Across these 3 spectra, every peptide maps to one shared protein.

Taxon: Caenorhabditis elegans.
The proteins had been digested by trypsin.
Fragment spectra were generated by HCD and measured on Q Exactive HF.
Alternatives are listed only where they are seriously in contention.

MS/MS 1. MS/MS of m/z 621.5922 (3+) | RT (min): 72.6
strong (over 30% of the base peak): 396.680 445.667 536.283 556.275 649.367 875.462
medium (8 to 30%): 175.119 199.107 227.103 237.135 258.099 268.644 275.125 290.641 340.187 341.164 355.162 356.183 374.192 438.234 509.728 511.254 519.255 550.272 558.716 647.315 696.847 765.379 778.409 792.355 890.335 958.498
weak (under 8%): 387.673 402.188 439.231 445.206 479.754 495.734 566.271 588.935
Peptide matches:
1. HHVHS[Phospho]ET[Phospho]PELPYTR | secure
Annotation: y1 = 175.12; y3 = 439.23; y4 = 536.28; y4++ = 268.64; y5 = 649.37; y6 = 778.41; y7 = 875.46; y7++ = 438.23; b2 = 275.13; b3 = 374.19; b4 = 511.25; y4-NH3 = 519.26; y8-H3PO4 = 958.50; y8-H3PO4++ = 479.75; b3-H2O = 356.18; b5-H3PO4++ = 290.64; b6-H3PO4++ = 355.16; b7-H3PO4 = 890.34; b7-H3PO4++ = 445.67; b9-H3PO4++ = 558.72; precursor-H3PO4+++ = 588.94; PE-CO internal = 199.11; PE internal = 227.10; HV internal = 237.14; PEL internal = 340.19

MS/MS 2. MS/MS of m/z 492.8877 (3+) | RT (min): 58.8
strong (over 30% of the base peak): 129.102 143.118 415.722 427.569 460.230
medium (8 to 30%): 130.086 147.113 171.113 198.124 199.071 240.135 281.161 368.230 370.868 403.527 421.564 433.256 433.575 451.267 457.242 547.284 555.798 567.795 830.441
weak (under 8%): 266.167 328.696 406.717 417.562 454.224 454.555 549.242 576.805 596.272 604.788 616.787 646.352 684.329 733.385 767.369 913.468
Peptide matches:
1. GIS[Phospho]KT[Phospho]PSDRVEK | secure
Annotation: y1 = 147.11; y4++ = 266.17; y5 = 646.35; y6 = 733.39; y7 = 830.44; y7++ = 415.72; b2 = 171.11; y1-H2O = 129.10; y1-NH3 = 130.09; y7-H2O++ = 406.72; y8-H3PO4 = 913.47; y8-H3PO4++ = 457.24; y10-H3PO4++ = 604.79; b3-H3PO4 = 240.14; b4-H3PO4 = 368.23; b5-H3PO4 = 549.24; b11-H3PO4++ = 616.79; a2 = 143.12; precursor-H3PO4+++ = 460.23; PSDRVE internal = 684.33

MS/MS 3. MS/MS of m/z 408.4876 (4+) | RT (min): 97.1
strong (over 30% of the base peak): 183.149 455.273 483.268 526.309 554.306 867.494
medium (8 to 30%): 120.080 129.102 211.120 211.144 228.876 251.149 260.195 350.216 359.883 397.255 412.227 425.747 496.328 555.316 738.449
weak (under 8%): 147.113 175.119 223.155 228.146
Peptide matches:
1. ARPSAAPLEEIVHIK | secure
Annotation: y1 = 147.11; y2 = 260.20; y3 = 397.26; y4 = 496.33; y6 = 738.45; y7 = 867.49; y9+++ = 359.88; b2 = 228.15; b4 = 412.23; b5 = 483.27; b6 = 554.31; y1-H2O = 129.10; b2-NH3 = 211.12; a5 = 455.27; a6 = 526.31; PL-CO internal = 183.15; PL internal = 211.14; HI-CO internal = 223.16; HI internal = 251.15; IVH internal = 350.22

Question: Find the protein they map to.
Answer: Calcineurin-interacting protein 2 (cnp-2, Q9U2D6).

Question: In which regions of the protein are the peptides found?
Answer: HHVHSETPELPYTR (463-476), GISKTPSDRVEK (629-640), ARPSAAPLEEIVHIK (699-713).

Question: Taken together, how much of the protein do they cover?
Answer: The peptides cover 41 of the 732 residues, i.e. 6%.